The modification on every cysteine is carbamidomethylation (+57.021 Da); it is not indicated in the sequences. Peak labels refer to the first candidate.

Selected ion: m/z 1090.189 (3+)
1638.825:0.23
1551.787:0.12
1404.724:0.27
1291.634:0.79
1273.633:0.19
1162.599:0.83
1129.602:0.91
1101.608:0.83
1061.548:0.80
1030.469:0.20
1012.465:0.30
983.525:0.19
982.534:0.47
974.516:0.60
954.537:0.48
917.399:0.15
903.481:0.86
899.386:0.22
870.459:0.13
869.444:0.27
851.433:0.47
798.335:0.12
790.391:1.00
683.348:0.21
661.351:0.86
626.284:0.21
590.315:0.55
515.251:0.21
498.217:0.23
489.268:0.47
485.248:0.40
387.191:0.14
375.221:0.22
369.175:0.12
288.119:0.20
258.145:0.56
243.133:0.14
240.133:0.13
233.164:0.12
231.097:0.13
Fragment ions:
375.221  y3
489.268  y4
590.315  y5
661.351  y6
790.391  y7
903.481  y8
974.516  y9
1061.548  y10
1162.599  y11
1291.634  y12
1404.724  y13
1551.787  y14
1638.825  y15
258.145  b3
387.191  b4
1030.469  b10
1273.633  y12-H2O
240.133  b3-H2O
369.175  b4-H2O
498.217  b5-H2O
798.335  b8-H2O
1012.465  b10-H2O
231.097  int(ET)
243.133  int(LE)
288.119  int(TEG)
Plausible peptides:
1) SVAEEDGQTLAETEGLSFLETSALEATNVEK	99%
Elemental formula: C138H222N34O57
Calculated monoisotopic mass: 3267.5518 Da
Intensity explained: 66%
Bonds covered: 16 of 30
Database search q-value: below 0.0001
Source protein: Ras-related protein RABA2d (RABA2D, Q9FIF9)

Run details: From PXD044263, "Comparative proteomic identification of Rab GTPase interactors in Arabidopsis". The biological material was derived from Arabidopsis thaliana. The sample: strain: Col-0; material: roots; treatment: naphthyl acetic acid; dose: 5 µM; time: 3 days after treatment (17 days growth); medium: 0.3x Murashige and Skoog, 1% sucrose, liquid; extract: anti-GFP co-immunoprecipitation of crosslinked microsomes. Proteolysis: trypsin. Spectrometer: Q Exactive.